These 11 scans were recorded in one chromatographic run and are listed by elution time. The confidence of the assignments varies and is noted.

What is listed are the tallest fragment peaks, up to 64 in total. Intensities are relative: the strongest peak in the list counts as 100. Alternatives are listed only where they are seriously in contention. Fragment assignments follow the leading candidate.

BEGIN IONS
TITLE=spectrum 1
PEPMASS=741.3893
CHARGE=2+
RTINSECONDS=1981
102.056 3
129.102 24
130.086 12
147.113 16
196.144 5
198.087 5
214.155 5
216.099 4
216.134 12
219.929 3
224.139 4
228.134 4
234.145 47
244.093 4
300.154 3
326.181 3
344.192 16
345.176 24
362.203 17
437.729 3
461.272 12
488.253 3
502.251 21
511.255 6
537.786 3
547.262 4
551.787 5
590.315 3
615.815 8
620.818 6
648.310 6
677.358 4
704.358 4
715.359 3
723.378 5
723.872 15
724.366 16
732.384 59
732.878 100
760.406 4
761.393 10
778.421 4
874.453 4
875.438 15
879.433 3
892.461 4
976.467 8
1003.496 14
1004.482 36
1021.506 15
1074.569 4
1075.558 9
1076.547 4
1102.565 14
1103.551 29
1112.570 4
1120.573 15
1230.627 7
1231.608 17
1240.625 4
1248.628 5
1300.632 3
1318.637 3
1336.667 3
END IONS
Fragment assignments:
  147.113 y1 +K
  234.145 y2 +S
  362.203 y3 +Q
  461.272 y4 +V
  590.315 y5 +E
  704.358 y6 +N
  1112.570 y9 +H[+57.0215]TL
  1240.625 y10 +Q
  620.818 y10²⁺
  677.358 y11²⁺ +L
  778.421 b6
  892.461 b7 +N
  1021.506 b8 +E
  511.255 b8²⁺
  1120.573 b9 +V
  1248.628 b10 +Q
  129.102 y1-H2O
  130.086 y1-NH3
  216.134 y2-H2O
  344.192 y3-H2O
  345.176 y3-NH3
  224.139 b2-H2O
  547.262 b4-NH3
  648.310 b5-NH3
  760.406 b6-H2O
  761.393 b6-NH3
  874.453 b7-H2O
  875.438 b7-NH3
  437.729 b7-H2O²⁺
  1003.496 b8-H2O
  1004.482 b8-NH3
  502.251 b8-H2O²⁺
  1102.565 b9-H2O
  1103.551 b9-NH3
  551.787 b9-H2O²⁺
  1230.627 b10-H2O
  1231.608 b10-NH3
  615.815 b10-H2O²⁺
  1318.637 b11-NH3
  214.155 a2
  732.384 p-H2O²⁺
  732.878 p-NH3²⁺
  198.087 internal QS-H2O
  216.099 internal QS
  228.134 internal LN
  244.093 internal NE
  102.056 imm(E)
Candidate sequences: {"QLQH[+57.0215]TLNEVQSK": "75%"}

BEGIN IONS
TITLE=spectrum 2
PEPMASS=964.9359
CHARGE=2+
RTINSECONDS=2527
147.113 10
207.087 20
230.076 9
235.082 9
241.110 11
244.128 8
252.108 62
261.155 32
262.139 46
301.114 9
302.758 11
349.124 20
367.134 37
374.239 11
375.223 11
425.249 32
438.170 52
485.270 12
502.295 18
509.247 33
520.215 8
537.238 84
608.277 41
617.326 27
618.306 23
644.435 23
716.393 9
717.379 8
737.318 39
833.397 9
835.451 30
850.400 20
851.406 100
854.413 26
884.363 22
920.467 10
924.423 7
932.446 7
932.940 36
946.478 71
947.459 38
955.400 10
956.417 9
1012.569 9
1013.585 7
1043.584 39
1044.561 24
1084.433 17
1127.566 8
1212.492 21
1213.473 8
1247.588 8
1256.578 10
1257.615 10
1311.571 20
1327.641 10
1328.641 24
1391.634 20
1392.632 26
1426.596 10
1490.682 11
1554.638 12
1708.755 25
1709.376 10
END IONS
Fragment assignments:
  147.113 y1 +K
  262.139 y2 +N[+0.9840]
  375.223 y3 +L
  618.306 y5 +DQ
  717.379 y6 +V
  1392.632 y12
  252.108 b2 +HN
  367.134 b3 +D
  438.170 b4 +A
  537.238 b5 +V
  608.277 b6 +A
  737.318 b7 +E
  884.363 b8 +M[+15.9949]
  955.400 b9 +A
  1084.433 b10 +E
  1212.492 b11 +Q
  1311.571 b12 +V
  1426.596 b13 +D
  1554.638 b14 +Q
  244.128 y2-H2O
  485.270 y4-H2O
  235.082 b2-NH3
  349.124 b3-H2O
  520.215 b5-NH3
  509.247 a5
  932.940 p-CH4SO²⁺
  956.417 p-NH3²⁺
  230.076 internal ND
  301.114 internal NDA
Candidate sequences: {"HNDAVAEM[+15.9949]AEQVDQLN[+0.9840]K": "50%", "HNDAVAEM[+15.9949]AEQVDQLNK selected as M+1": "40%", "HNDAVAEM[+15.9949]AEQVDQ[+0.9840]LNK": "5%"}

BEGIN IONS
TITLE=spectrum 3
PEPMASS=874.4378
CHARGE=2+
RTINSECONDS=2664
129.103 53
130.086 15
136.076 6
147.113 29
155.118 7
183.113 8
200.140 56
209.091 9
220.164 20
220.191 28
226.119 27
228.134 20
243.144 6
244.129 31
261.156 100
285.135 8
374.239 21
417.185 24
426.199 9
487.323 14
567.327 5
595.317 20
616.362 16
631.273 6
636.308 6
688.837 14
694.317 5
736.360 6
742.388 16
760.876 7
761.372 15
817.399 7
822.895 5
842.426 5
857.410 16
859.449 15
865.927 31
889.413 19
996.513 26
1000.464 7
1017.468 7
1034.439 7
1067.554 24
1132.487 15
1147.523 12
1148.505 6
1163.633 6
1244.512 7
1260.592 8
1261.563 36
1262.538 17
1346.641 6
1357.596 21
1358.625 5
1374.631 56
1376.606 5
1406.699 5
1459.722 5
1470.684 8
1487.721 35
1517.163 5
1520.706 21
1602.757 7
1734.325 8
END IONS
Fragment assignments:
  147.113 y1 +K
  261.156 y2 +N
  374.239 y3 +I
  487.323 y4 +L
  616.362 y5 +E
  859.449 y7 +QD
  996.513 y8 +H
  1067.554 y9 +A
  1406.699 y12 +D[-18.0106]EI
  1520.706 y13 +N
  760.876 y13²⁺
  817.399 y14²⁺ +L
  228.134 b2 +NL
  889.413 b8
  1017.468 b9 +Q
  1132.487 b10 +D
  1261.563 b11 +E
  631.273 b11²⁺
  1374.631 b12 +L
  1487.721 b13 +I
  129.103 y1-H2O
  130.086 y1-NH3
  243.144 y2-H2O
  244.129 y2-NH3
  842.426 y7-NH3
  1000.464 b9-NH3
  1244.512 b11-NH3
  1357.596 b12-NH3
  1470.684 b13-NH3
  200.140 a2
  1459.722 a13
  865.927 p-NH3²⁺
Candidate sequences: {"NLND[-18.0106]EIAHQDELINK": "65%", "NLNDE[-18.0106]IAHQDELINK": "25%"}
Positional isomers that this scan does not fully resolve.

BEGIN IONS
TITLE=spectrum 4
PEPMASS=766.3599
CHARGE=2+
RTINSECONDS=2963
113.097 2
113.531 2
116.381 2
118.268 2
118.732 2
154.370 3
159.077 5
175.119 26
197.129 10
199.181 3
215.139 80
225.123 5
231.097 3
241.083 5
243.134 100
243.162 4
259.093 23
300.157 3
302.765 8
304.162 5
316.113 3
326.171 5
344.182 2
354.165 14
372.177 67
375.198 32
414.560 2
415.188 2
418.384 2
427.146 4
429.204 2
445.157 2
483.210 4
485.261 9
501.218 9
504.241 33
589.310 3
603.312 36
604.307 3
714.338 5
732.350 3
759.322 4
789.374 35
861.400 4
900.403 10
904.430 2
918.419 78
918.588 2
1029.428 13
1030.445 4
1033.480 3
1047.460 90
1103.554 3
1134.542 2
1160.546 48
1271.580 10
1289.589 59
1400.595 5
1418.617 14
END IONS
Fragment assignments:
  175.119 y1 +R
  304.162 y2 +E
  375.198 y3 +A
  504.241 y4 +E
  603.312 y5 +V
  789.374 y6 +E[+57.0215]
  918.419 y7 +E
  1047.460 y8 +E
  1160.546 y9 +L
  1289.589 y10 +E
  1418.617 y11 +E
  243.134 b2 +IE
  372.177 b3 +E
  485.261 b4 +L
  900.403 y7-H2O
  1271.580 y10-H2O
  225.123 b2-H2O
  354.165 b3-H2O
  215.139 a2
  344.182 a3
  231.097 internal EE-CO
  241.083 internal EE-H2O
  259.093 internal EE
  300.157 internal VEA
  316.113 internal EE[+57.0215]
  427.146 internal EEE[+57.0215]-H2O
  445.157 internal EEE[+57.0215]
  501.218 internal EELE
Candidate sequences: {"IEELEEE[+57.0215]VEAER": "40%", "IEELEE[+57.0215]EVEAER": "30%"}
Positional isomers that this scan does not fully resolve.

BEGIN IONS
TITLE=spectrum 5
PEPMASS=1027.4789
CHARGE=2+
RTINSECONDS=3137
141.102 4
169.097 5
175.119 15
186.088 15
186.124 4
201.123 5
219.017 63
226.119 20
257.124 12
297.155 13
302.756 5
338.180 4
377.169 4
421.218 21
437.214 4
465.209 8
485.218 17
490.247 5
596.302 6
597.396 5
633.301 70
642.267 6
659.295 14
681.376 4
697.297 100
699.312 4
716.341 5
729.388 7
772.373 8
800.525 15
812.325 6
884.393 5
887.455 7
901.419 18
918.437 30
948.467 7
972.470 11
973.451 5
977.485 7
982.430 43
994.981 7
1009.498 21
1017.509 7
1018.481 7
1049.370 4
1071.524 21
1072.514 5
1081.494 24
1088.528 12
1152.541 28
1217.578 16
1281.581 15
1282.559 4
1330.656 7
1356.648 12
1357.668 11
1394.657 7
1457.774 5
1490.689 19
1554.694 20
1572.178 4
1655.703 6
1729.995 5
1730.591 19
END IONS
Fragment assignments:
  175.119 y1 +R
  338.180 y2 +Y
  485.218 y3 +M[+15.9949]
  697.297 y5 +PD
  812.325 y6 +D
  982.430 y8 +GL
  1081.494 y9 +V
  1152.541 y10 +A
  1281.581 y11 +E
  1394.657 y12 +L
  1554.694 y13 +C[+57.0215]
  186.088 b2 +NA
  257.124 b3 +A
  973.451 b9
  1072.514 b10 +V
  421.218 y3-CH4SO
  633.301 y5-CH4SO
  918.437 y8-CH4SO
  1217.578 y11-CH4SO
  1330.656 y12-CH4SO
  1490.689 y13-CH4SO
  642.267 b6-H2O
  884.393 b8-H2O
  1018.481 p-H2O²⁺
Candidate sequences: {"NAAGK[+58.0055]C[+57.0215]LEAVGLDPDM[+15.9949]YR": "40%"}

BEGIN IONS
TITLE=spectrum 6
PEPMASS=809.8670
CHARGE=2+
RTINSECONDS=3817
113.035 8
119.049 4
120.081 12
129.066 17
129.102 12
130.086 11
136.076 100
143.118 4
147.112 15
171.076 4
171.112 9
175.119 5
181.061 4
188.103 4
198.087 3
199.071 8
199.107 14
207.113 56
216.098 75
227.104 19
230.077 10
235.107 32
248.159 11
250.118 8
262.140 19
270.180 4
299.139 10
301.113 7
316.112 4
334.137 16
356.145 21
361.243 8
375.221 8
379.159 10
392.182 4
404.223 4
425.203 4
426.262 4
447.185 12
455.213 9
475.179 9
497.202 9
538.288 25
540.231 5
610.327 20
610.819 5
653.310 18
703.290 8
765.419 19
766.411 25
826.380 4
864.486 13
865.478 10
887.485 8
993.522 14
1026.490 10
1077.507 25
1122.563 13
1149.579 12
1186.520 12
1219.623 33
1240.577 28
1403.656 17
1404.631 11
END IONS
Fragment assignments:
  147.112 y1 +K
  262.140 y2 +D
  375.221 y3 +I
  538.288 y4 +Y
  653.310 y5 +D
  766.411 y6 +I
  865.478 y7 +V
  1077.507 y9 +D[-18.0106]D
  1240.577 y10 +Y
  1403.656 y11 +Y
  216.098 b2 +TN
  379.159 b3 +Y
  129.102 y1-H2O
  130.086 y1-NH3
  198.087 b2-H2O
  199.071 b2-NH3
  188.103 a2
  392.182 internal IDY
  425.203 internal D[-18.0106]DVI
  475.179 internal YD[-18.0106]DV
  136.076 imm(Y)
Candidate sequences: {"TNYYD[-18.0106]DVIDYIDK": "45%", "TNYYDD[-18.0106]VIDYIDK": "45%"}
Positional isomers that this scan does not fully resolve.

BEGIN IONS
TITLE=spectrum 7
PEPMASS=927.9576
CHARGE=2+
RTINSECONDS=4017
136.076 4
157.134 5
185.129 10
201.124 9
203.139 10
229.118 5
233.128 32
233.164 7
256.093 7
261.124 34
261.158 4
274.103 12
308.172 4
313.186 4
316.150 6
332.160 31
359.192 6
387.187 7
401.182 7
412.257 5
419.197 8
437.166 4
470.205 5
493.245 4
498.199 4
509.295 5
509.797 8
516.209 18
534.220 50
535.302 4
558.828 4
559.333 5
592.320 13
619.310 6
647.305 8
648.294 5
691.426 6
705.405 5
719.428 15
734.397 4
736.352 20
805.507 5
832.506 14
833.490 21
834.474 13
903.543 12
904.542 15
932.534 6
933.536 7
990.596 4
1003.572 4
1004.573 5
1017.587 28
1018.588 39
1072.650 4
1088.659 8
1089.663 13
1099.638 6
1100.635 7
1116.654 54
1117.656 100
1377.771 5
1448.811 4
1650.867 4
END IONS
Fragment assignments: none made
Candidate sequences: no reliable match

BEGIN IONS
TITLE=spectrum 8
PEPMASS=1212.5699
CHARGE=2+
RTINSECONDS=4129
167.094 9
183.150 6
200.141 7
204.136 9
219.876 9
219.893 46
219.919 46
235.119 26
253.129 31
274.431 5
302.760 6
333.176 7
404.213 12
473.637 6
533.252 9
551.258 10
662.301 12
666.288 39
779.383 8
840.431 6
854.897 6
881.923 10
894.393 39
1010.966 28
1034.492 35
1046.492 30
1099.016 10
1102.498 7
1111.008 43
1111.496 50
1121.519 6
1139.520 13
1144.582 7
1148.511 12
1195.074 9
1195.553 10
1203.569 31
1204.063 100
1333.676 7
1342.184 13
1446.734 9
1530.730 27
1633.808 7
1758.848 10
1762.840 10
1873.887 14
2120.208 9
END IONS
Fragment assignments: none made
Candidate sequences: no confident match

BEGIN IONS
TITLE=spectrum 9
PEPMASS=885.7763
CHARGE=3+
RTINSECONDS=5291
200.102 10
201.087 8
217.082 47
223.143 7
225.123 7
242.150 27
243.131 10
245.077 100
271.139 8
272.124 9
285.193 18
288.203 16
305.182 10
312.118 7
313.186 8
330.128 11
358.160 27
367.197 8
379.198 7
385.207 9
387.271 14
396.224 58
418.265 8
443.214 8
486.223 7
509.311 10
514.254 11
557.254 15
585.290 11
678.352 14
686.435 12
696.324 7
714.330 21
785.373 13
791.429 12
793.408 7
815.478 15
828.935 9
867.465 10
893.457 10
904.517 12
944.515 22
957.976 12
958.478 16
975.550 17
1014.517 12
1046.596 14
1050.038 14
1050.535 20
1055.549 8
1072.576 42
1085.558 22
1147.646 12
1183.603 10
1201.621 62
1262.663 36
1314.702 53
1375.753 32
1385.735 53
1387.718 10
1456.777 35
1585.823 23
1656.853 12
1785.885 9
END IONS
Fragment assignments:
  288.203 y2 +LR
  387.271 y3 +V
  686.435 y5 +NK[+57.0215]
  815.478 y6 +E
  944.515 y7 +E
  1072.576 y8 +Q
  1201.621 y9 +E
  1314.702 y10 +L
  1385.735 y11 +A
  1456.777 y12 +A
  1585.823 y13 +E
  793.408 y13²⁺
  1656.853 y14 +A
  828.935 y14²⁺
  1785.885 y15 +E
  893.457 y15²⁺
  957.976 y16²⁺ +E
  1014.517 y17²⁺ +L
  1050.038 y18²⁺ +A
  1085.558 y19²⁺ +A
  245.077 b2 +DE
  358.160 b3 +L
  486.223 b4 +Q
  557.254 b5 +A
  1055.549 y8-NH3
  1183.603 y9-H2O
  217.082 a2
  200.102 internal QA
  201.087 internal EA
  242.150 internal LQ
  271.139 internal QAA
  272.124 internal AEA
  285.193 internal K[+57.0215]V
  312.118 internal EEA-H2O
  313.186 internal LQA
  330.128 internal EEA
  385.207 internal AALE
  443.214 internal ALEE
  958.478 y16²⁺ isotope
  1050.535 y18²⁺ isotope
Candidate sequences: {"DELQAALEEAEAALEQEENK[+57.0215]VLR": "70%"}

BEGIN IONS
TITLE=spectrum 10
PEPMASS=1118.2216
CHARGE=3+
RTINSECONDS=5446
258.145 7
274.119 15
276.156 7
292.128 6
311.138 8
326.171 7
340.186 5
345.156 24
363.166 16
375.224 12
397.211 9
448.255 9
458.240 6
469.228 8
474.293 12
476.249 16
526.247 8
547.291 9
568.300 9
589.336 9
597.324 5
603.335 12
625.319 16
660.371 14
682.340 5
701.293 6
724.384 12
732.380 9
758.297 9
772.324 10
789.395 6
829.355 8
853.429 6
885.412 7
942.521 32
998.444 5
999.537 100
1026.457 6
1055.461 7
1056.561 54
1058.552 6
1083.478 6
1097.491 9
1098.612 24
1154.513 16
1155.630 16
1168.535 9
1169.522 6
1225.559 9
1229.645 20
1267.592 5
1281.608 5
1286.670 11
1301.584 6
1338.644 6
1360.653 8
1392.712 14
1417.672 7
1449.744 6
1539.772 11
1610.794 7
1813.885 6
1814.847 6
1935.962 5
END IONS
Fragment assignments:
  276.156 y2 +EK
  375.224 y3 +V
  474.293 y4 +V
  603.335 y5 +E
  732.380 y6 +E
  942.521 y8 +PI
  999.537 y9 +G
  1098.612 y10 +V
  1229.645 y11 +M
  1392.712 y12 +Y
  1539.772 y13 +F
  1610.794 y14 +A
  1935.962 y17 +PEV
  292.128 b3 +GFS
  363.166 b4 +A
  476.249 b5 +I
  589.336 b6 +L
  660.371 b7 +A
  1417.672 b13
  1813.885 b17
  258.145 y2-H2O
  1338.644 y23-NH3²⁺
  274.119 b3-H2O
  345.156 b4-H2O
  458.240 b5-H2O
  448.255 a5
  311.138 internal FY
  326.171 internal PEV
  340.186 internal LPE
  397.211 internal PEVA
  469.228 internal PIEE
  568.300 internal PIEEV
Candidate sequences: {"GFSAILAGDYDH[+57.0215]LPEVAFYMVGPIEEVVEK": "55%", "GFSAILAGDYDHLPE[+57.0215]VAFYMVGPIEEVVEK": "5%"}
Positional isomers that this scan does not fully resolve.

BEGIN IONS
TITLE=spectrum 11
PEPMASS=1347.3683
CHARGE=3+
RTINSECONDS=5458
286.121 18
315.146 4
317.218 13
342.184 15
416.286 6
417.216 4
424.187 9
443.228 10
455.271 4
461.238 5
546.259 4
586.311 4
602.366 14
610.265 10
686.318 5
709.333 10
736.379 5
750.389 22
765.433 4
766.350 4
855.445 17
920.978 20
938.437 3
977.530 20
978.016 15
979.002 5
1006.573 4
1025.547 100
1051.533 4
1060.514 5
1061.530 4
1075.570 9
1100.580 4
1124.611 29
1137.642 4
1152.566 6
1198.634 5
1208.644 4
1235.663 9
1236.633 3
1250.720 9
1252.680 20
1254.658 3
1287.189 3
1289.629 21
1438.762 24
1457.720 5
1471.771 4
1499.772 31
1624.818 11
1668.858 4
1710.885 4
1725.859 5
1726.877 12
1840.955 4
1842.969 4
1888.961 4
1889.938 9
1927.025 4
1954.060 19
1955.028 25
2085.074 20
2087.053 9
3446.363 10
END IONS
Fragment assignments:
  317.218 y3 +GIK
  416.286 y4 +V
  602.366 y5 +W
  765.433 y6 +Y
  1025.547 y8 +PY
  1124.611 y9 +V
  1252.680 y10 +Q
  1438.762 y11 +W
  1624.818 y12 +W
  1725.859 y13 +T
  1888.961 y14 +Y
  2085.074 y16 +PV
  417.216 b4
  546.259 b5 +E
  938.437 b9
  1051.533 b10 +L
  1152.566 b11 +T
  1289.629 b12 +H
  1499.772 b14 +PL
  750.389 b14²⁺
  855.445 b16²⁺ +PI
  1840.955 b17 +M
  920.978 b17²⁺
  1954.060 b18 +L
  977.530 b18²⁺
  1075.570 b20²⁺ +PV
  1457.720 b25²⁺
  1889.938 b32²⁺
  1235.663 y10-NH3
  286.121 b3-H2O
  686.318 b7-H2O
  1198.634 b22-H2O²⁺
  1471.771 a14
  315.146 internal WQ
  342.184 internal PIM
  424.187 internal PYY
  455.271 internal LPIM
  461.238 internal PVYT
  586.311 internal PHLTH
  610.265 internal PYYW
  709.333 internal PYYWV
  766.350 internal PYYWVG
  1726.877 y13 isotope
Candidate sequences: {"ATMLESAPHLTHPLPIMLPVYTWWQVPYYWVGIK selected as M+2": "99%"}
Theoretical neutral mass: 4037.0776 Da
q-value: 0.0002

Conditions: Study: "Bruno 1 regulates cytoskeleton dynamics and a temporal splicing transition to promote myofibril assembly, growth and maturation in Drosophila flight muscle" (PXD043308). Sampled organism(s): Drosophila melanogaster. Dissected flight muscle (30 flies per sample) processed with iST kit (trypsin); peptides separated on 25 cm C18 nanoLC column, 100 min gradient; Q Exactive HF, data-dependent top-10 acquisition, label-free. Sample conditions: material: flight muscle. Protein digestion was performed with trypsin. Precursors were fragmented using HCD; instrument: Q Exactive HF.